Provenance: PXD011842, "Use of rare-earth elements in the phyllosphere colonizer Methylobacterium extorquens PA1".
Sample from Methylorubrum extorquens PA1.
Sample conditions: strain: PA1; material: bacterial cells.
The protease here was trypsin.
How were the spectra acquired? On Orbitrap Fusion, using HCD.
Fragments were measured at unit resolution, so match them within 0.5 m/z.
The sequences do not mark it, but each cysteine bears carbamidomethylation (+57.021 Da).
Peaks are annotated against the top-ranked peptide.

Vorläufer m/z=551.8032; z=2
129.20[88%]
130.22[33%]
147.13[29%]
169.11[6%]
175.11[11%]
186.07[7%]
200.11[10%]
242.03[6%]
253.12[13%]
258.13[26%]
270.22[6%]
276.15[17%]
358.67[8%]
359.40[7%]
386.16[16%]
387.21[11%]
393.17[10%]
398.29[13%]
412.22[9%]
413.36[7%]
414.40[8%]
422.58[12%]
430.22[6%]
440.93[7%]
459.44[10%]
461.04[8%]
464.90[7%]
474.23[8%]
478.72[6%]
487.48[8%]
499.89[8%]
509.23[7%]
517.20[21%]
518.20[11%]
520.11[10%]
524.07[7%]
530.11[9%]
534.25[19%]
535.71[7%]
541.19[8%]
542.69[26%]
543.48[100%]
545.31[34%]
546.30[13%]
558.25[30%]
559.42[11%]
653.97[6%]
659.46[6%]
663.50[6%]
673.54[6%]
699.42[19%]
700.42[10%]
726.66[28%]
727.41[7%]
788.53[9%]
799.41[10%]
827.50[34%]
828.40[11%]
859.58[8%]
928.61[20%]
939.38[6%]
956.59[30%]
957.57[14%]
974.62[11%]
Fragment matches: {"y(1)-H2O": 129.20, "y(1)": 147.13, "b(2)-NH3": 253.12, "y(2)-H2O": 258.13, "b(2)": 270.22, "y(2)": 276.15, "b(3)": 398.29, "y(5)-NH3": 541.19, "p-H2O(2+)": 542.69, "b(4)": 545.31, "b(4) isotope": 546.30, "y(5)": 558.25, "y(5) isotope": 559.42, "b(6)": 699.42, "b(6) isotope": 700.42, "b(7)": 827.50, "b(7) isotope": 828.40, "b(8)": 956.59, "b(8) isotope": 957.57}
Suggested sequence: IRQFPGQEK (confidence 0.99)
Calculated mass: 1101.5931 Da; Share of listed intensity explained: 44%; Cleavages seen: 6 of 8; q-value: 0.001; Neutral mass: 1101.592 Da; Order taken from the database: I1-R2, P5-G6